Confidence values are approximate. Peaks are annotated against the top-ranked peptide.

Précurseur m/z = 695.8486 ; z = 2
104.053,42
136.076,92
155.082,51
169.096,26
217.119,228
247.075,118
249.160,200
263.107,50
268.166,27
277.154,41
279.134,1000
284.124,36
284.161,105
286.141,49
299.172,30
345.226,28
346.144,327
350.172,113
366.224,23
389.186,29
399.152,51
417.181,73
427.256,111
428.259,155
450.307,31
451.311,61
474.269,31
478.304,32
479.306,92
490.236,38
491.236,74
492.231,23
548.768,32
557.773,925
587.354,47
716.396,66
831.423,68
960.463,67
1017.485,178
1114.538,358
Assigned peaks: Imm-Y = 136.076, int. PG = 155.082, a2 = 249.160, int. IPG = 268.166, b2 = 277.154, int. PGE = 284.124, y3 = 345.226, int. PGED = 399.152, y4 = 474.269, y10-H2O 2+ = 548.768, y10 2+ = 557.773, y5 = 587.354, y6 = 716.396, y7 = 831.423, y8 = 960.463, y9 = 1017.485, y10 = 1114.538
Best match: YIPGEDELEAVR (99%)
Modifications: none
Calculated monoisotopic mass: 1389.6776 Da
Cleavages seen: 8 of 11
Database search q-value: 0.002
Protein match: Flavorubredoxin (SAMN02745219_01640, A0A1M6G5M6)
Protein positions: 369-380
Specificity: one end was not made by the enzyme
Stretches of unproven order: Y1-I2, A10-R12

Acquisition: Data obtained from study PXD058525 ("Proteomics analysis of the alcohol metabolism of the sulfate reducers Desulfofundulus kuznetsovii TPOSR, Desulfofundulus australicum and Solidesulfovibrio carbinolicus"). Conditions of this sample: organism: Desulfofundulus kuznetsovii; strain: TPOSR; material: cells; genotype: wild type; treatment: electron donor: lactate (control); dose: 20 mM; time: mid-exponential phase; setting: 55 °C. Proteolysis was carried out with trypsin. Setup: Orbitrap Exploris 480, HCD.